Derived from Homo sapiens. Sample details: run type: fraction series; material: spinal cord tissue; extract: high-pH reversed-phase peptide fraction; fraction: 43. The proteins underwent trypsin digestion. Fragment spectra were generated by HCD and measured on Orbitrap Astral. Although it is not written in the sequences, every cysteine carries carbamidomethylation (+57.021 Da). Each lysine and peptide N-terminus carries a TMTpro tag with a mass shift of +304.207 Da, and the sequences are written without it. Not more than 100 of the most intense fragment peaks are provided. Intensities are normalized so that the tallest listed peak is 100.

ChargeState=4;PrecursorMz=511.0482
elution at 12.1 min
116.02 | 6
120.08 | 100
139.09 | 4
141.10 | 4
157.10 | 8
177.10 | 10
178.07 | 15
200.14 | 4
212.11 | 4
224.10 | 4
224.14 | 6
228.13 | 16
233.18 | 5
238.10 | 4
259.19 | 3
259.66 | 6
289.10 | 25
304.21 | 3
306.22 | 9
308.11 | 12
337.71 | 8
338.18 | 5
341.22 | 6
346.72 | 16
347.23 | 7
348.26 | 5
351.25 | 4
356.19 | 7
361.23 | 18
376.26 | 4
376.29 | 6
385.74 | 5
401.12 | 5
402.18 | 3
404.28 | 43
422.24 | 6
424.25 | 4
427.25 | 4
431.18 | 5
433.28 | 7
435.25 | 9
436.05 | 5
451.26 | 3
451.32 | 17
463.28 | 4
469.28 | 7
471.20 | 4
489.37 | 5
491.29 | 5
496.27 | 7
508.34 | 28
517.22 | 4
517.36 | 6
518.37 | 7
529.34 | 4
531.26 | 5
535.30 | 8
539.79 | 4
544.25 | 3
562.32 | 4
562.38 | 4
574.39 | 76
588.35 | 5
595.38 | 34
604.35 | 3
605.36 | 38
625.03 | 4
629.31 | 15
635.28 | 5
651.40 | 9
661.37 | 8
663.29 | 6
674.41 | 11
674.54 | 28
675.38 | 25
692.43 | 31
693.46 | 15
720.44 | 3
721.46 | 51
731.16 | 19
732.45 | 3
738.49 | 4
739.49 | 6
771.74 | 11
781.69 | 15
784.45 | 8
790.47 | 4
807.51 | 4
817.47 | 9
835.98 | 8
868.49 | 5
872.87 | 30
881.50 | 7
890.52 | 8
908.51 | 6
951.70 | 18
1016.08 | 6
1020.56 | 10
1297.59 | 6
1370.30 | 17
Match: VLGFCQLNLPSGK [confident, 99%]
PTMs: only the fixed ones | Theoretical neutral mass: 2040.1687 Da | Matched intensity: 40% | Bond coverage: 8 of 12 | Organism: Homo sapiens | Precursor neutral mass: 2040.164 Da
Peak assignments: imm. F at 120.08, int. LNL at 341.22, y4(2+) at 346.72, a1 at 376.29, b1 at 404.28, y1 at 451.32, int. QLNL at 469.28, a2 at 489.37, y2 at 508.34, b2 at 517.36, b3 at 574.39, y3 at 595.38, y4-H2O at 674.41, y4 at 692.43, a4 at 693.46, b4 at 721.46